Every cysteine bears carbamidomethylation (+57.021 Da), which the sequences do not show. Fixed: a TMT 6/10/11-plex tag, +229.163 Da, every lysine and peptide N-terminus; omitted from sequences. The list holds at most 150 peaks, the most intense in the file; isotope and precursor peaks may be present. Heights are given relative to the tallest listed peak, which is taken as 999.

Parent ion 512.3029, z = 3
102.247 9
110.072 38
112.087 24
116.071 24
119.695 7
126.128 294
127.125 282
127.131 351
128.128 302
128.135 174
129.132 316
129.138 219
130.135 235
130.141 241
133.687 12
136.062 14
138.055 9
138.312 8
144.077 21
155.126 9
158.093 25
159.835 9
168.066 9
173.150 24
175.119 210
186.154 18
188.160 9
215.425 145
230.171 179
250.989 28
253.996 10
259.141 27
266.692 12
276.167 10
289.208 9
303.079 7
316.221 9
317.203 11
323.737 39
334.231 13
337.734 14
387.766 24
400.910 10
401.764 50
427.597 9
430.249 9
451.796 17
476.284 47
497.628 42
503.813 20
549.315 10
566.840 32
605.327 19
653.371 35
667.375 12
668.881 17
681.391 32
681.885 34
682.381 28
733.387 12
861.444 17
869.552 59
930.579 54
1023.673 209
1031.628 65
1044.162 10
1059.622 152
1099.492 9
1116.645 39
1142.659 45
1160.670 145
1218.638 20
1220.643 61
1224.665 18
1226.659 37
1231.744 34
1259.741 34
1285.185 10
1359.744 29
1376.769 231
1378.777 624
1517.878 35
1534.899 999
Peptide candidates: {"SKQQETVTR": "confident, 99%"}
Elemental formula: C59[13C]8H117N17[15N]2O21
Monoisotopic mass: 1533.8881 Da
Matched intensity: 68%
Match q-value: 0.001
Taxon: Homo sapiens
Measured neutral mass: 1533.887 Da
Stretches of unproven order: none
Assignments: parent = 1534.899 | reporter ion = 127.131 | reporter ion = 129.132 | reporter ion = 128.128 | reporter ion = 126.128 | reporter ion = 127.125 | reporter ion = 130.141 | reporter ion = 130.135 | reporter ion = 129.138 | y1 = 175.119 | cleaved tag = 230.171 | reporter ion = 128.135 | b5 = 1059.622 | b6 = 1160.670 | a5 = 1031.628 | b4 = 930.579 | b3++ = 401.764 | y4 = 476.284 | b6-H2O = 1142.659 | a7 = 1231.744 | b7 = 1259.741 | y2-NH3 = 259.141 | y1-NH3 = 158.093 | R-NH3 immonium = 112.087 | y5 = 605.327 | y7 = 861.444 | b2++ = 337.734 | y6 = 733.387 | b1 = 317.203 | y2 = 276.167 | a1 = 289.208

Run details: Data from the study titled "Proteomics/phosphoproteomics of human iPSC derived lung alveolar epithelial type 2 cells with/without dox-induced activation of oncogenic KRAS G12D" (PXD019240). Source species: Homo sapiens. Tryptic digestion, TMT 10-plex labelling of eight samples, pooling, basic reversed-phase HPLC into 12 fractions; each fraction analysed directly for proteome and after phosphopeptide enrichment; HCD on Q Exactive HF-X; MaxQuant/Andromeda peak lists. Recorded for this sample: strain: iPSC line with NKX2-1 GFP and SFTPC tdTomato reporters; material: iPSC-derived alveolar epithelial type 2 cells; genotype: doxycycline-inducible KRAS G12D in AAVS1; extract: whole proteome; tmt mix: doxycycline vs vehicle. The digesting enzyme was trypsin. Which instrument? Q Exactive HF-X. Fragment m/z values are singly charged equivalents where a charge could be assigned, and as recorded otherwise.